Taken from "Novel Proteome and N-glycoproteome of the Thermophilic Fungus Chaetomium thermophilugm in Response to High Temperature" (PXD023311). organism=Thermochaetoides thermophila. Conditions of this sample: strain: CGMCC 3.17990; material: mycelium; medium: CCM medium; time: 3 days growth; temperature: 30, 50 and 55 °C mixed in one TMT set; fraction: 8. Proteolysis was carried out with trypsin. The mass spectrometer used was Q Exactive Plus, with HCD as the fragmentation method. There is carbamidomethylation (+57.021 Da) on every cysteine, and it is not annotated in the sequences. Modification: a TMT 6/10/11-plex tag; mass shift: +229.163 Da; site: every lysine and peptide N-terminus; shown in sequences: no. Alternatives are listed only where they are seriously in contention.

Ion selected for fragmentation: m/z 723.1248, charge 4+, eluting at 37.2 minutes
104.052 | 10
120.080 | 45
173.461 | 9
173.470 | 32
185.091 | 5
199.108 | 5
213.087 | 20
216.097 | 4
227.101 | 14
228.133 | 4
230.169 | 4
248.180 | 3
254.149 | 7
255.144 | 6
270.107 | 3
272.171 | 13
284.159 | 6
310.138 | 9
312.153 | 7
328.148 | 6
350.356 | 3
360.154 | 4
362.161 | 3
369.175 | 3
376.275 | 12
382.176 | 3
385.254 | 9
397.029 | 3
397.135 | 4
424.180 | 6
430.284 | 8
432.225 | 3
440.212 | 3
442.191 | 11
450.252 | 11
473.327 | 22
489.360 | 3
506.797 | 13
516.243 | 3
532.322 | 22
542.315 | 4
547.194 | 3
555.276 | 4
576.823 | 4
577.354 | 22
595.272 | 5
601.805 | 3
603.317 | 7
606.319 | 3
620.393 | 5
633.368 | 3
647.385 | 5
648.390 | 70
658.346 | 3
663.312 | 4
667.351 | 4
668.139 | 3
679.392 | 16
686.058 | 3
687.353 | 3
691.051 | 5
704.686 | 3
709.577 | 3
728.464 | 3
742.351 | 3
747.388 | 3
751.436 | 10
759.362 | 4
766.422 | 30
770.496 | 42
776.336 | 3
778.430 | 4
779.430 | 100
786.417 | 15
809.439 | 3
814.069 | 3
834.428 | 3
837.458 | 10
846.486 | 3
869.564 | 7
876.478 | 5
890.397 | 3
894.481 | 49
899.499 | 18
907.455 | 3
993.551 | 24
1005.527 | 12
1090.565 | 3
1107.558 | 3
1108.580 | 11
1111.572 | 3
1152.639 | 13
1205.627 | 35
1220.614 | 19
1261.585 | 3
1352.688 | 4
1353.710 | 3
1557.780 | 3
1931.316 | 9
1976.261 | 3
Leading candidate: TVFAMPETNIGFFPDVGASFFLPR, probability 99%
Modified residues: only the fixed ones | Chemical formula: C135[13C]4H202N29[15N]O35S | Precursor mass error: -2.5 ppm | Matched intensity: 65% | Cleavages seen: 18 of 23 | Source protein: 3-hydroxyisobutyryl-CoA hydrolase (CTHT_0061360, G0SFA5) | Species: Chaetomium thermophilum | Precursor neutral mass: 2888.470 Da | Order not shown by the fragments: T1-V2, T8-N9, I10-F12, P23-R24
Identified fragments: {"b5": 779.430, "b4": 648.390, "y8": 894.481, "immonium F": 120.080, "y11": 1205.627, "y6": 766.422, "y9": 993.551, "b3": 577.354, "y4": 532.322, "PD internal": 213.087, "b9": 1220.614, "y5": 679.392, "PE internal": 227.101, "y2": 272.171, "b7": 1005.527, "PETN internal": 442.191, "y10": 1108.580, "y7": 837.458, "immonium M": 104.052, "a5": 751.436, "y3": 385.254, "PET-18 internal": 310.138, "b2": 430.284, "PDV internal": 312.153, "y11^2+": 603.317, "y2-17": 255.144, "PET internal": 328.148, "PE-28 internal": 199.108, "PD-28 internal": 185.091, "a4": 620.393, "b6": 876.478, "y12": 1352.688, "NI internal": 228.133, "TN internal": 216.097, "tag ion": 230.169, "FPD internal": 360.154, "PETNI internal": 555.276, "SFF internal": 382.176, "PDVG internal": 369.175, "PDVGA internal": 440.212, "y10-18": 1090.565, "NIGF internal": 432.225}